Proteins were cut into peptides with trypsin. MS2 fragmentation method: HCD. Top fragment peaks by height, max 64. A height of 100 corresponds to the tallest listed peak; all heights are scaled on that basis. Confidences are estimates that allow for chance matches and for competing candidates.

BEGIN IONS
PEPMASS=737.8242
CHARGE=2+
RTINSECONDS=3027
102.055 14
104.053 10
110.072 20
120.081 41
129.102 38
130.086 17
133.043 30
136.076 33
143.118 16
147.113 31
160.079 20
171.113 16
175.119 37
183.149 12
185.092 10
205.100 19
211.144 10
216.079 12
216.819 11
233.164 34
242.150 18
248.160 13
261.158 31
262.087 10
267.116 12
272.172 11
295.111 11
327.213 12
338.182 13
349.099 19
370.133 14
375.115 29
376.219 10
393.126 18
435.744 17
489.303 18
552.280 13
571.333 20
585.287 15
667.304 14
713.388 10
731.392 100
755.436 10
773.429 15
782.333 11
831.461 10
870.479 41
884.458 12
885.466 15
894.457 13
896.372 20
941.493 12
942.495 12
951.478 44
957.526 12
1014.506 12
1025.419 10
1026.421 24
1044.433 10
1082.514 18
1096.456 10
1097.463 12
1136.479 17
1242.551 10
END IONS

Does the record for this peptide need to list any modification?
Yes. Modification(s): carbamidomethylation on C3.

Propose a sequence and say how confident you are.
MTC[Carbamidomethyl]MGYPGTTLDK, confident, 99%

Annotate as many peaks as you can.
Imm-M	104.05
y(1)-H2O	129.10
y(1)-NH3	130.09
Imm-C(cam)	133.04
Imm-Y	136.08
y(1)	147.11
a(2)	205.10
internal-C[Carbamidomethyl]MG	349.10
b(3)-H2O	375.12
b(3)	393.13
internal-PGTTLD	585.29
y(7)-H2O	713.39
y(7)	731.39
y(8)	894.46
y(9)	951.48
y(10)	1082.51
y(11)	1242.55

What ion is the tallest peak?
The ion at m/z 731.392 is y(7), corresponding to the last 7 residues (PGTTLDK), charge 1+.